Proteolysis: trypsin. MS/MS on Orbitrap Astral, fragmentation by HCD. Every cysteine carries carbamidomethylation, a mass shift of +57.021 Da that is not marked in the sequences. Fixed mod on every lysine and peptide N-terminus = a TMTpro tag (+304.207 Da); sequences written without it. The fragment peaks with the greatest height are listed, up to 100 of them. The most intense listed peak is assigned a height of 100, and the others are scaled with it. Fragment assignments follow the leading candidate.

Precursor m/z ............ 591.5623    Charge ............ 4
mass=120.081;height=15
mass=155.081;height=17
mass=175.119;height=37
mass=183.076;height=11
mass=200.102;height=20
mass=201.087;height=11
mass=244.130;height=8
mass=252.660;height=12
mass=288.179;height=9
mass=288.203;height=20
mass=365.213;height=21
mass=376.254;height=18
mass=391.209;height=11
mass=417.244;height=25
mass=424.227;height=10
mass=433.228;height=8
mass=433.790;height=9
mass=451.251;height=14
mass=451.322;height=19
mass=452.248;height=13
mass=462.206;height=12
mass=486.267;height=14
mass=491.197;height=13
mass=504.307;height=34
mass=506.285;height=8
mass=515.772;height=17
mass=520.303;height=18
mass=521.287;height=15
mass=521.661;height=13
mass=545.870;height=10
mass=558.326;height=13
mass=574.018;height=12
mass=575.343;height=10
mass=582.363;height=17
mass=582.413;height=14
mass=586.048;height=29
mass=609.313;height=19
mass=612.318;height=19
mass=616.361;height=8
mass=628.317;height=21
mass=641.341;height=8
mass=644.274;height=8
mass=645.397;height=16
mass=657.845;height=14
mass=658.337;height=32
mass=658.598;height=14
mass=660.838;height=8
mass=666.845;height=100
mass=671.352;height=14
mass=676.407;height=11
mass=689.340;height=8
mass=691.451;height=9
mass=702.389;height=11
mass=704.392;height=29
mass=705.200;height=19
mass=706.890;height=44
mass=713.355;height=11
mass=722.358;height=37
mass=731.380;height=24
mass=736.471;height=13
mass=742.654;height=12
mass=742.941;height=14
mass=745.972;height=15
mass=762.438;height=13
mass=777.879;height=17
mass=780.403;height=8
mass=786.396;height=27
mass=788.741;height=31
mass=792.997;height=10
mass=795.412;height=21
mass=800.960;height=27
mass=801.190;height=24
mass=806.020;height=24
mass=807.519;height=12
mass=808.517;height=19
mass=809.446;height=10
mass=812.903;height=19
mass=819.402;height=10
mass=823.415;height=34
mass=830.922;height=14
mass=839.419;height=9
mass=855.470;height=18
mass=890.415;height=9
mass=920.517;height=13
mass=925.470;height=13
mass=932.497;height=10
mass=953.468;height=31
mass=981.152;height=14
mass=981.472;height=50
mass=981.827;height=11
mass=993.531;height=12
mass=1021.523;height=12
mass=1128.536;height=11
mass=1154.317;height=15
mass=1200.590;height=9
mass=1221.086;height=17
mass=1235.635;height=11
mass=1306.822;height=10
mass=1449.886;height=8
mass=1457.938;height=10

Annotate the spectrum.
175.119: y1+ | 288.203: y2+ | 417.244: y3+ | 1235.635: y10+ | 666.845: y11++ | 376.254: b1+ | 504.307: b2+ | 575.343: b3+ | 704.392: b4+ | 671.352: y5-NH3+ | 855.470: y7-NH3+ | 609.313: y10-H2O++ | 657.845: y11-H2O++ | 658.337: y11-NH3++ | 722.358: y12-NH3++ | 786.396: y13-NH3++ | 558.326: b3-NH3+ | 120.081: imm. F

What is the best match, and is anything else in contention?
#1 AQAEAQQPTFDALRDELR 99%

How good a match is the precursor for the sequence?
With a calculated m/z of 591.5623, the error comes to 0.0 ppm.

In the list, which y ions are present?
y1, y2, y3, y10 and y11.

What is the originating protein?
Plectin (PLEC, Q15149), residues 1274 to 1291.

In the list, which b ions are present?
b1, b2, b3 and b4.